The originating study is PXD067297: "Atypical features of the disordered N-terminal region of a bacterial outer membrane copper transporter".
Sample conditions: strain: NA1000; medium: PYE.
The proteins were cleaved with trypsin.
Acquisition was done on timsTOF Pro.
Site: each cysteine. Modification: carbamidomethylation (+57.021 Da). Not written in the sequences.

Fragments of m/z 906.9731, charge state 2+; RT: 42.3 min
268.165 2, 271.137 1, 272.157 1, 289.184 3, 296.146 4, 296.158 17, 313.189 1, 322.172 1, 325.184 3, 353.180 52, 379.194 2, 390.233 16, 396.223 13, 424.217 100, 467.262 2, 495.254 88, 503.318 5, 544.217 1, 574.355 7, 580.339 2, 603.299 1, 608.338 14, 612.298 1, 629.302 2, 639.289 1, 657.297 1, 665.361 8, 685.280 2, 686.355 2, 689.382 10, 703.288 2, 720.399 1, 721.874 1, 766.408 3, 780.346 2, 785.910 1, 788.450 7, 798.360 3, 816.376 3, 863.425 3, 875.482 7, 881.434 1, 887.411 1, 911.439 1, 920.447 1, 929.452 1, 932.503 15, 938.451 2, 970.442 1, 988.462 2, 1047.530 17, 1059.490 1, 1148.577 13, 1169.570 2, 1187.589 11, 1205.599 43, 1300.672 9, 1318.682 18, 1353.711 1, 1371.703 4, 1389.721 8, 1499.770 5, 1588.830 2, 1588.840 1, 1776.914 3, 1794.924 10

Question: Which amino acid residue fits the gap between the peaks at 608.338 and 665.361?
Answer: For a gap of 57.023, the match is glycine (G), with residue mass 57.021.

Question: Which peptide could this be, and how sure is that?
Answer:
- [Gln->pyro-Glu]-QIAGAALGTDGSVDAITAAK	99%

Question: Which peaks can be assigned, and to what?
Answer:
a_3 268.165
y_3-NH3 272.157
y_3 289.184
b_3 296.158
int. IAGA 313.189
a_4 325.184
b_4 353.180
y_4 390.233
a_5 396.223
b_5 424.217
a_6 467.262
b_6 495.254
y_5 503.318
y_6 574.355
y_13++ 603.299
b_7 608.338
b_8 665.361
y_15-H2O++ 686.355
y_7 689.382
y_16-H2O++ 721.874
b_9 766.408
y_18-H2O++ 785.910
y_8 788.450
b_10-H2O 863.425
y_9 875.482
b_10 881.434
b_11-H2O 920.447
y_10 932.503
b_11 938.451
y_11 1047.530
y_12 1148.577
y_13-H2O 1187.589
y_13 1205.599
y_14-H2O 1300.672
y_14 1318.682
y_15-H2O 1371.703
y_15 1389.721
y_17-H2O 1499.770

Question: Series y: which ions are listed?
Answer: y3, y4, y5, y6, y7, y8, y9, y10, y11, y12, y13, y14 and y15.

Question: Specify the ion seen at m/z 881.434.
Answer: Ion b_10 is the peak at m/z 881.434: the first 10 residues (QIAGAALGTD), charge 1+.

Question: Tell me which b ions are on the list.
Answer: b3, b4, b5, b6, b7, b8, b9, b10 and b11.

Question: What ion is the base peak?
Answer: m/z: 424.217 | Ion: b_5 | Description: the first 5 residues (QIAGA), charge 1+